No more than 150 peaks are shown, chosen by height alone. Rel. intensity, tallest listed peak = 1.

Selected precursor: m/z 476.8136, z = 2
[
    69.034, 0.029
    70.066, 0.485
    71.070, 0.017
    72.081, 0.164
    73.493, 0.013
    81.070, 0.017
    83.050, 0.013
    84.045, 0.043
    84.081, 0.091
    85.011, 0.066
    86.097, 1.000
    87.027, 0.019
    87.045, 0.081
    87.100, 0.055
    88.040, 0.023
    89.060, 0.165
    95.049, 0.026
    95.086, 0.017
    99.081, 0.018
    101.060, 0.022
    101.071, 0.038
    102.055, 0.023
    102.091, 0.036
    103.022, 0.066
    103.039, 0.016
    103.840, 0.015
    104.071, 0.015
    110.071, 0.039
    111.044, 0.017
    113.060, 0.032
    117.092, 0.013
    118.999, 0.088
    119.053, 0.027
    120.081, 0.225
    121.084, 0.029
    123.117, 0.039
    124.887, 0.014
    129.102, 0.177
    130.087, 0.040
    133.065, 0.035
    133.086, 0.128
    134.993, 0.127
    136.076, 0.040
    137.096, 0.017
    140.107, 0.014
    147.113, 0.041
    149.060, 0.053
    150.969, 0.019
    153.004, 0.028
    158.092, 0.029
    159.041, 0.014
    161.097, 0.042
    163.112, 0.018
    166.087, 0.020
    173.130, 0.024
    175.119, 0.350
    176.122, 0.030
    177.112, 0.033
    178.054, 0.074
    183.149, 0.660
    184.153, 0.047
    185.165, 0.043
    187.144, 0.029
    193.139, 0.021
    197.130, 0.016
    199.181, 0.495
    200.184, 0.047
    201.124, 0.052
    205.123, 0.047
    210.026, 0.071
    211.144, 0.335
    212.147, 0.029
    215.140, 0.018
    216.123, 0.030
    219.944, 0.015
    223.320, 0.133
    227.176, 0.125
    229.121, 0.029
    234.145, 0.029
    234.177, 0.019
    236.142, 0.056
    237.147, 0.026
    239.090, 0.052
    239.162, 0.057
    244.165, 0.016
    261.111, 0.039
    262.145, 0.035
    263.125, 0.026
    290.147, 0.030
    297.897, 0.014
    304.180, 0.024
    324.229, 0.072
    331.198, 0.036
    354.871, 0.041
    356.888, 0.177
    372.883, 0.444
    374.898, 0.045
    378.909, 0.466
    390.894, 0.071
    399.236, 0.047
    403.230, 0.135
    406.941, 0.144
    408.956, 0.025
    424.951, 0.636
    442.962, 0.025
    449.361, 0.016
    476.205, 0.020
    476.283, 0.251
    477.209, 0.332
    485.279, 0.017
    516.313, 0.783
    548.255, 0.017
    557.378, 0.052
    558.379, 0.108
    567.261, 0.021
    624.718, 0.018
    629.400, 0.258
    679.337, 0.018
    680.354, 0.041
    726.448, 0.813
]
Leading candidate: LLPILLDR, secure, 99%
Chemical formula: C45H81N11O11 | Calculated mass: 951.6117 Da | Precursor mass error: +1.0 ppm | Explained intensity: 48% | Bonds covered: 6 of 7 | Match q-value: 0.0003 | Protein match: U2 snRNP component HSH155 (HSH155, P49955) | Residues: 204-211 | Species: Saccharomyces cerevisiae
Marked peaks:
- 175.12: y1
- 290.15: y2
- 403.23: y3
- 516.31: y4
- 629.40: y5
- 726.45: y6
- 227.18: b2
- 324.23: b3
- 158.09: y1-NH3
- 199.18: a2
- 183.15: internal LP-CO
- 201.12: internal LD-CO
- 211.14: internal LP
- 229.12: internal LD
- 70.07: Imm-P
- 86.10: Imm-L/I
- 88.04: Imm-D
- 71.07: Imm-P 13C
- 87.10: Imm-L/I 13C
- 176.12: y1 13C
- 184.15: internal LP-CO 13C
- 200.18: a2 13C
- 212.15: internal LP 13C

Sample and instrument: Organisms in this study: Chlamydomonas reinhardtii and Saccharomyces cerevisiae. Recorded for this sample: material: cell lysate; medium: full medium with 2% glucose; extract: GFP-Trap co-immunoprecipitation, on-bead tryptic digest. Protease: trypsin. Tandem mass spectra were obtained on Q Exactive HF. Fragment m/z values are singly charged equivalents where a charge could be assigned, and as recorded otherwise.